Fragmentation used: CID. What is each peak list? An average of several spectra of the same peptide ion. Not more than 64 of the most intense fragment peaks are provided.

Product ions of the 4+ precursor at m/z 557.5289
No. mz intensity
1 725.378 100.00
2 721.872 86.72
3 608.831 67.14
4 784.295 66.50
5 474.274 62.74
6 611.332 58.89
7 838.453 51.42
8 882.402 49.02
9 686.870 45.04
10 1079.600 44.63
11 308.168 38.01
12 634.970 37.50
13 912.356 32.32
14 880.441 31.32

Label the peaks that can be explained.
mz,ion
725.378,y5
608.831,y9++
784.295,b7
474.274,y3
611.332,y4
838.453,y6
686.870,y11++
1079.600,y8
308.168,b3
912.356,b9
880.441,y15++

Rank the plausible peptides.
AHVC(cam)SNDAGVHQLINHWLR
P(correct): 0.99
Other contenders: none in contention

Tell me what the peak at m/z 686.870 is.
The signal at m/z 686.870 corresponds to y11++, namely the last 11 residues (GVHQLINHWLR), charge 2+.

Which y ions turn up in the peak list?
y3, y4, y5, y6, y8, y9, y11 and y15.

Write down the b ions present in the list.
b3, b7 and b9.